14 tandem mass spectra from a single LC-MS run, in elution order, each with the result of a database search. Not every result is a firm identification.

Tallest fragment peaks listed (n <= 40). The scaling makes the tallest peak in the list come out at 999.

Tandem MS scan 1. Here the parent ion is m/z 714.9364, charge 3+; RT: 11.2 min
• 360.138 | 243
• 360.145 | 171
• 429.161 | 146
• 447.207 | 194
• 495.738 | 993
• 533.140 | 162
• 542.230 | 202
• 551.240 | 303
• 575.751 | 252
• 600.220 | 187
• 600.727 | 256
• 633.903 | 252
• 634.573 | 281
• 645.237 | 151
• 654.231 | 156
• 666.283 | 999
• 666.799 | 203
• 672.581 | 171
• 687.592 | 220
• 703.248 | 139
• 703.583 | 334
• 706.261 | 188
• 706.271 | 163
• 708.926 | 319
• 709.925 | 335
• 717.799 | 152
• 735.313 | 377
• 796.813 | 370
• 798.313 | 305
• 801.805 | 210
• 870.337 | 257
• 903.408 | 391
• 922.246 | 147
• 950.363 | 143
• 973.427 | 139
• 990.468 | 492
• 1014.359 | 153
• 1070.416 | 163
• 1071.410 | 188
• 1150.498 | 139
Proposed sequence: ENC(+57.02)M(+15.99)Y(+79.97)QAC(+57.02)PTQDC(+57.02)NKK
Match probability: 0.90
Order not shown by the fragments: E1-N2, Y5-Q6, T10-K16
Annotation:
447.21  y7^2
990.47  y8
495.74  y8^2
1150.50  y9
575.75  y9^2
796.81  y12^2
870.34  y13^2
950.36  y14^2
633.90  y14^3
922.25  b6
973.43  y8-17
533.14  b4-18
708.93  precursor-18^3

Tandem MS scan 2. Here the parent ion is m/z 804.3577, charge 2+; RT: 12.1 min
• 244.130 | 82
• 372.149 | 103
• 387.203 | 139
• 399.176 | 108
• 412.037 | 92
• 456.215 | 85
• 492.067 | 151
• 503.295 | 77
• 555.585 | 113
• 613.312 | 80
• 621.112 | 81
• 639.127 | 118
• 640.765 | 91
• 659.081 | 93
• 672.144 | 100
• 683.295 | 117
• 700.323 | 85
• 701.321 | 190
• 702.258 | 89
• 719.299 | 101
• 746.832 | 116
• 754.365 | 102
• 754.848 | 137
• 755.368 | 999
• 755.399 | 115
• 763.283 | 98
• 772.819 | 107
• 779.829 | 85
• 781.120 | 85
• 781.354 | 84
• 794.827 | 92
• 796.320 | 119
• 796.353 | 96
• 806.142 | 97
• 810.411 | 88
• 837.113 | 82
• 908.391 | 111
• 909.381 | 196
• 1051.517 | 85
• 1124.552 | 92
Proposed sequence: VAASGAQDPEKS(+79.97)PDR
Match probability: 0.90
Order not shown by the fragments: V1-A2, A3-D8, P9-S12, P13-R15
Annotation:
387.20  y3
908.39  y7
719.30  y13^2
700.32  b8
456.22  y4-98
810.41  y7-98
1124.55  y10-98
683.30  b8-17
909.38  b10-17
755.37  precursor-98^2
372.15  GAQD internal

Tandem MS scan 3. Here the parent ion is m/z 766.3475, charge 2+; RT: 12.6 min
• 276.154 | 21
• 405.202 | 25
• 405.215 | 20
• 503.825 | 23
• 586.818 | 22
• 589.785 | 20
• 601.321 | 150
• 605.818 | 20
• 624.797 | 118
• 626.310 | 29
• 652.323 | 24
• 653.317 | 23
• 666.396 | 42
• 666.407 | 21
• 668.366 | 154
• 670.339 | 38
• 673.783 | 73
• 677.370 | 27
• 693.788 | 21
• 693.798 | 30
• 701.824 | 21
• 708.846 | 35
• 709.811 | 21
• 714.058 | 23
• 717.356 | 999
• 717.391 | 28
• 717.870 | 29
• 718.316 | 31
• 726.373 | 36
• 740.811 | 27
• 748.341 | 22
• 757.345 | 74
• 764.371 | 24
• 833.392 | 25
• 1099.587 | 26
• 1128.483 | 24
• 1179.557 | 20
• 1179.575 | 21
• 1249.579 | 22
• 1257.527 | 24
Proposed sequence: GKS(+79.97)PVSKS(+79.97)PVEEK
Match probability: 0.98
Order not shown by the fragments: G1-K2, P4-K7, P9-V10, E12-K13
Annotation:
276.15  y2
405.20  y3
601.32  y5
1179.56  y10
673.78  y11^2
764.37  b7
670.34  y6-98
624.80  y11-98^2
666.40  b7-98
833.39  b8-98
717.36  precursor-98^2
757.35  precursor-18^2

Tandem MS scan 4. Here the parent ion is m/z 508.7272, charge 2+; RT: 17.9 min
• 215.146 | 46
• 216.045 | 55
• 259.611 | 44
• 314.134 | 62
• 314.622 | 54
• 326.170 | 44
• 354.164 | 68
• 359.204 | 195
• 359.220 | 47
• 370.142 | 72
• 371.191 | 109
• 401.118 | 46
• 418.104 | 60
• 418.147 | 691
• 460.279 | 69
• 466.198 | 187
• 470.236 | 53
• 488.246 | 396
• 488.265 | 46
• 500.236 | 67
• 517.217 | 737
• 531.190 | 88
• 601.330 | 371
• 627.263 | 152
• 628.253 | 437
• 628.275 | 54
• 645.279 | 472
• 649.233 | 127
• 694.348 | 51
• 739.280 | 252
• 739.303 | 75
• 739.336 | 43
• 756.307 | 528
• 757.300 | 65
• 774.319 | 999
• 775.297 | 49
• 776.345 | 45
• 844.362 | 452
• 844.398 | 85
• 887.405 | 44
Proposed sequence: EIEQVY(+79.97)R
Match probability: 0.99
Order not shown by the fragments: Y6-R7
Annotation:
418.15  y2
517.22  y3
645.28  y4
774.32  y5
887.41  y6
500.24  b4
627.26  y4-18
628.25  y4-17
756.31  y5-18
757.30  y5-17
354.16  b3-18
371.19  IEQ internal

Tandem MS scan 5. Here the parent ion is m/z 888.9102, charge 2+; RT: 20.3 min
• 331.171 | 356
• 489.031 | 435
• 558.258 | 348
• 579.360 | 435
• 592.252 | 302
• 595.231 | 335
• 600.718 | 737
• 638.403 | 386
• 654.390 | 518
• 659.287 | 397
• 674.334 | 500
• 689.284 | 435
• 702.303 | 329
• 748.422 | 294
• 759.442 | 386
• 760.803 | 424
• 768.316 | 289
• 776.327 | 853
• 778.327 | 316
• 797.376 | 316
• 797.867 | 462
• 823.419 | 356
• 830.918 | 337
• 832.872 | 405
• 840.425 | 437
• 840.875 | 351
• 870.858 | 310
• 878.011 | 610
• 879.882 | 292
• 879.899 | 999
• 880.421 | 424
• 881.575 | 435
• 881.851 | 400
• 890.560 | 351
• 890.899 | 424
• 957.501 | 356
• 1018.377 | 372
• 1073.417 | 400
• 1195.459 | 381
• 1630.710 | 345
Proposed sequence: LIKNNASTDY(+79.97)DLSDK
Match probability: 0.50
Alternatives: LIKNNASTDYDLS(+79.97)DK (0.10)
Localization is not certain.
Annotation (first sequence):
654.39  b6
957.50  b9
1630.71  b14
1018.38  y8-18
592.25  b10-17^2
879.90  precursor-18^2

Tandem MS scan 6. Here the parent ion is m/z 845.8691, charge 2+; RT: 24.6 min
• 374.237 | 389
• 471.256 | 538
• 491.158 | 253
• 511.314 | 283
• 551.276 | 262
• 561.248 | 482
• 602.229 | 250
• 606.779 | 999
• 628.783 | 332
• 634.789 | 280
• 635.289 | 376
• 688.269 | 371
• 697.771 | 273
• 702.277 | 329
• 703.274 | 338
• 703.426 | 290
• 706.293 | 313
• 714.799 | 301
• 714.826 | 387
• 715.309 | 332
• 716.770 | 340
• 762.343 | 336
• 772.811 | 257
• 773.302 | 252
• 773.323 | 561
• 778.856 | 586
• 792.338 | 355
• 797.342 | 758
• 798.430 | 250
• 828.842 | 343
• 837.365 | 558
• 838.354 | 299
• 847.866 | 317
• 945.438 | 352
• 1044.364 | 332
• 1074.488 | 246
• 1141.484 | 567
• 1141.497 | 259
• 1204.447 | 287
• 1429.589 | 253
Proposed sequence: VYC(+57.02)GHEY(+79.97)TINNLK
Match probability: 0.98
Order not shown by the fragments: V1-Y2, G4-H5, Y7-I9, N11-L12
Annotation:
374.24  y3
945.44  y7
1074.49  y8
634.79  y10^2
714.80  y11^2
602.23  b9^2
772.81  b12^2
471.26  y4-17
706.29  y11-17^2
635.29  y10^2 13C

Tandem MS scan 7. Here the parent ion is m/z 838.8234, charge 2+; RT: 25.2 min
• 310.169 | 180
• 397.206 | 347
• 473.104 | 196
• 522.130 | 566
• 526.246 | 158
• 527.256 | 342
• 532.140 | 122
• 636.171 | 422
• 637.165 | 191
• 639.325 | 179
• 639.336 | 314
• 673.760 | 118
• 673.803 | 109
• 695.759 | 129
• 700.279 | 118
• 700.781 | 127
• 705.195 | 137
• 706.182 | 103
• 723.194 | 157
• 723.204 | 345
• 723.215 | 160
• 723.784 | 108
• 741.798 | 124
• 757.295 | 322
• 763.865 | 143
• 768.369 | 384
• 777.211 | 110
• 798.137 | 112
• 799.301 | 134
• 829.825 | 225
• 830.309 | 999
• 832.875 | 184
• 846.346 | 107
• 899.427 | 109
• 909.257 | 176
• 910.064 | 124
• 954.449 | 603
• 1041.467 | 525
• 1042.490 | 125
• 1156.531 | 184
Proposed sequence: YDY(+79.97)NSGEELESYK
Match probability: 0.60
Alternatives: Y(+79.97)DYNSGEELESYK (0.40)
Localization is not certain.
Annotation (first sequence):
397.21  y3
526.25  y4
639.34  y5
768.37  y6
954.45  y8
1041.47  y9
757.30  y12^2
522.13  b3
636.17  b4
723.20  b5
909.26  b7
705.20  b5-18
706.18  b5-17
829.83  precursor-18^2
830.31  precursor-17^2
473.10  DY(+79.97)N internal

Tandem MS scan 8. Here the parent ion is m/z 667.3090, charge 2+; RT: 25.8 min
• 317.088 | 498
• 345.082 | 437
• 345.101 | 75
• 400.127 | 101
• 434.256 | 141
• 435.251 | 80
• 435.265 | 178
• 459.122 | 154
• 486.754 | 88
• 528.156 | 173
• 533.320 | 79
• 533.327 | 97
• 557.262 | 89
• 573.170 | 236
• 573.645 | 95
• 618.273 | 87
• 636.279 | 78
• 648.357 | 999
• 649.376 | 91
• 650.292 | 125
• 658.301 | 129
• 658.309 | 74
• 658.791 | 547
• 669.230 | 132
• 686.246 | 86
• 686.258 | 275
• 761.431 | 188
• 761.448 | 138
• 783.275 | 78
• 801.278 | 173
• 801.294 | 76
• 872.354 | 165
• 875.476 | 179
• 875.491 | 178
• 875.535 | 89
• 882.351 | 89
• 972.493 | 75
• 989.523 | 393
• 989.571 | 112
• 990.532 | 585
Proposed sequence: TY(+79.97)NNLDVSVTK
Match probability: 0.99
Order not shown by the fragments: T1-Y2, S8-K11
Annotation:
434.26  y4
533.33  y5
648.36  y6
761.45  y7
875.48  y8
989.52  y9
345.08  b2
459.12  b3
573.17  b4
686.26  b5
801.28  b6
972.49  y9-17
486.75  y9-17^2
669.23  b5-17
783.28  b6-18
882.35  b7-18
317.09  a2
658.30  precursor-18^2
658.79  precursor-17^2

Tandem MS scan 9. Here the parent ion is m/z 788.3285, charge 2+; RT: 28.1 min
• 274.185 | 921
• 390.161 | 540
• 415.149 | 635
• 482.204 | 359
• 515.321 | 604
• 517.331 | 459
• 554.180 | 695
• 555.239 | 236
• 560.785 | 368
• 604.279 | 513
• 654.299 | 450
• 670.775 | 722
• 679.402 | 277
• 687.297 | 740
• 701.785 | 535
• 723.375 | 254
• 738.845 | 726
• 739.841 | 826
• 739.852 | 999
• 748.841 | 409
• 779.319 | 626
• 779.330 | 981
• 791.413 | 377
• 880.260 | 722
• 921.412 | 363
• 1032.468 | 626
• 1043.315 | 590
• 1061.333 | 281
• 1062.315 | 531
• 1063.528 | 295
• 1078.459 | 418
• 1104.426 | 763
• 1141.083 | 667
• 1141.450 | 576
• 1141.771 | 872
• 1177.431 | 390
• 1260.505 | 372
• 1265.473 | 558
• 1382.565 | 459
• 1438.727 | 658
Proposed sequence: HGDEDTYY(+79.97)LQVR
Match probability: 0.45
Alternatives: HGDEDTY(+79.97)YLQVR (0.40); HGDEDT(+79.97)YYLQVR (0.05)
Localization is not certain.
Annotation (first sequence):
274.19  y2
515.32  y4
921.41  y6
554.18  b5
1061.33  b8
1043.32  b8-18
779.32  precursor-18^2

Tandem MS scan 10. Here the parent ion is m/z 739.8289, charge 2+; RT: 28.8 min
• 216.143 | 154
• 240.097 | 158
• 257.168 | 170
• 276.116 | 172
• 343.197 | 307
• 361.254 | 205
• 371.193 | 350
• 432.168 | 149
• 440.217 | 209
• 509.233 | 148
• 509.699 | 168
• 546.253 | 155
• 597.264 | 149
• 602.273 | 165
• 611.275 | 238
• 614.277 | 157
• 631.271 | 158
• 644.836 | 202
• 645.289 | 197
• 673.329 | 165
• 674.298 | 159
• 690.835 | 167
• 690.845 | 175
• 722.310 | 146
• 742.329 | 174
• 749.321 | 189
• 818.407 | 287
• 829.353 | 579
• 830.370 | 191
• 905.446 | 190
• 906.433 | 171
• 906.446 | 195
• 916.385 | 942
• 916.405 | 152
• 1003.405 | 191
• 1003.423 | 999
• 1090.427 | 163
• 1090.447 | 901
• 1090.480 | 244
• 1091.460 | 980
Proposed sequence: SSTLSSSSMSLS(+79.97)PK
Match probability: 0.90
Alternatives: SSTLSSSSMS(+79.97)LSPK (0.10)
Localization is not certain.
Order not shown by the fragments: S1-T3, S10-K14
Annotation (first sequence):
611.28  y5
742.33  y6
829.35  y7
916.39  y8
1003.42  y9
1090.45  y10
602.27  y11^2
276.12  b3
818.41  y8-98
905.45  y9-98
371.19  b4-18
690.84  precursor-98^2
906.45  y9-98 13C
1091.46  y10 13C

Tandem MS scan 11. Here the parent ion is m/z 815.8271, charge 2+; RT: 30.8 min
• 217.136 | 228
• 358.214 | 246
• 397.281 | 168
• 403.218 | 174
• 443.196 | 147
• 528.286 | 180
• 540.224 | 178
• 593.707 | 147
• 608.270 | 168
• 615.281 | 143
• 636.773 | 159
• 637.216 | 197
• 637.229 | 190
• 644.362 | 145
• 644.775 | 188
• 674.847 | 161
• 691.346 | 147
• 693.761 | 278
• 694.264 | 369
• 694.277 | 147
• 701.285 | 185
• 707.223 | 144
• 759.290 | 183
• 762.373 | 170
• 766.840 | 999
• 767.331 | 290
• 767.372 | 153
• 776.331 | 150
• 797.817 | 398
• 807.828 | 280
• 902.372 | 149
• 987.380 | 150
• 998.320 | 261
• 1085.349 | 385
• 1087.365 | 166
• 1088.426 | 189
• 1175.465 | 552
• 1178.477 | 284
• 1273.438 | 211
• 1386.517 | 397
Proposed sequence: LMLSTSEY(+79.97)SQS(+79.97)PK
Match probability: 0.40
Alternatives: LMLSTSEYS(+79.97)QS(+79.97)PK (0.25); LMLSTS(+79.97)EYSQS(+79.97)PK (0.20); LMLSTSEY(+79.97)S(+79.97)QSPK (0.10)
Localization is not certain.
Annotation (first sequence):
998.32  y7
1085.35  y8
593.71  y9^2
1273.44  y10
637.23  y10^2
1386.52  y11
693.76  y11^2
759.29  y12^2
358.21  b3
762.37  b7
1088.43  y9-98
1175.47  y10-98
644.78  y11-98^2
528.29  b5-18
987.38  b8-18
217.14  a2
766.84  precursor-98^2
694.26  y11^2 13C

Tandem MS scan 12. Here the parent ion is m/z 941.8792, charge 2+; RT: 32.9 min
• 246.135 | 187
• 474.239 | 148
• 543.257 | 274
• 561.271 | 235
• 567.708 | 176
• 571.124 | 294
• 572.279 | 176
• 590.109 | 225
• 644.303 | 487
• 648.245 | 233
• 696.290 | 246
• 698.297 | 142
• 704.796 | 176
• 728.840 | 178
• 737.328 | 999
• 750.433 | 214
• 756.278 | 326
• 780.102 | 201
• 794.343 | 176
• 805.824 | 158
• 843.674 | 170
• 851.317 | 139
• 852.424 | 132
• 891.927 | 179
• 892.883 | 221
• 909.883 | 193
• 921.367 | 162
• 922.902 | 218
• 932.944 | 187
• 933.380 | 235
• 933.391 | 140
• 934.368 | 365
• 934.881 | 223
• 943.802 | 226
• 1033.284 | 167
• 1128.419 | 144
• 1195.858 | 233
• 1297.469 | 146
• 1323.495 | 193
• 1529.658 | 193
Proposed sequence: MNGVM(+15.99)FPGNSPSY(+79.97)TER
Match probability: 0.40
Alternatives: M(+15.99)NGVMFPGNSPSY(+79.97)TER (0.10)
Localization is not certain.
Annotation (first sequence):
648.25  y4
696.29  b6
892.88  precursor-98^2
909.88  precursor-64^2
933.38  precursor-17^2

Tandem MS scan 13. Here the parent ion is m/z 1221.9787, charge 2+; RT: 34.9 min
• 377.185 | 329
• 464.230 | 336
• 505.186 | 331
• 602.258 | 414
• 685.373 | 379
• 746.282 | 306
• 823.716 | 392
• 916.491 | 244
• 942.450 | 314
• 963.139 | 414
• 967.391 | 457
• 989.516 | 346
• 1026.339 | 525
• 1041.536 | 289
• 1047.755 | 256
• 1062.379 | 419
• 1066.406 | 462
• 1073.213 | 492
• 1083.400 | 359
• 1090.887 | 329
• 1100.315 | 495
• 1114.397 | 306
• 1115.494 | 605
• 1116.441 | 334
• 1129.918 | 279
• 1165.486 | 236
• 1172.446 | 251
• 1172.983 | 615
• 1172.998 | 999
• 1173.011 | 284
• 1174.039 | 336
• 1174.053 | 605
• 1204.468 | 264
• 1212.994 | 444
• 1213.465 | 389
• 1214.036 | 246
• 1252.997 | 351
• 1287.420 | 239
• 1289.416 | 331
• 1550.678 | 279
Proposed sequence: IAELEEEQS(+79.97)QGSTTNS(+79.97)DWMK
Match probability: 0.20
Alternatives: IAELEEEQSQGS(+79.97)TTNS(+79.97)DWMK (0.15); IAELEEEQS(+79.97)QGS(+79.97)TTNSDWMK (0.10); IAELEEEQS(+79.97)QGSTT(+79.97)NSDWMK (0.10)
Localization is not certain.
Annotation (first sequence):
464.23  y3
1062.38  y8
1129.92  y18^2
942.45  b8
1116.44  y19-98^2
1172.98  precursor-98^2
1213.47  precursor-17^2

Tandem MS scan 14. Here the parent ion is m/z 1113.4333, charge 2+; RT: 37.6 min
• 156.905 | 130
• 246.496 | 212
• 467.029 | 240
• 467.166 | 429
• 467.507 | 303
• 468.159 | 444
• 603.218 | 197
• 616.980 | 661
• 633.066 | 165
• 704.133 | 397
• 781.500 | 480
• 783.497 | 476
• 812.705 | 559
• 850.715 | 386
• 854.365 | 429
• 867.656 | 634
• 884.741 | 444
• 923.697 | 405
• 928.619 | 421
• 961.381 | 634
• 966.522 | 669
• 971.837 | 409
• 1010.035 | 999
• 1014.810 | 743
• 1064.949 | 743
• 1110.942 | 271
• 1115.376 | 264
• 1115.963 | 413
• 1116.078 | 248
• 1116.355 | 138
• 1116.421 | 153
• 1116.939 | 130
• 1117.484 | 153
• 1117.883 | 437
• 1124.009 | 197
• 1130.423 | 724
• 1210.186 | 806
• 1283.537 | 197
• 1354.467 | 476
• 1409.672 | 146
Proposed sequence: (-17.03)-QIY(+79.97)YSDKYDDEEFEYR
Match probability: 0.55
Annotation:
468.16  b3
961.38  b7
1354.47  b10
854.37  y6-18

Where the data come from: Origin (species): Homo sapiens. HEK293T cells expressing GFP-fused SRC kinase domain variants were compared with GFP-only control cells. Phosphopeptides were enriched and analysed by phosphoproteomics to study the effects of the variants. Sample details: strain: HEK293T; material: cell lysate; extract: TiO2 phosphopeptide enrichment. For digestion, trypsin was used.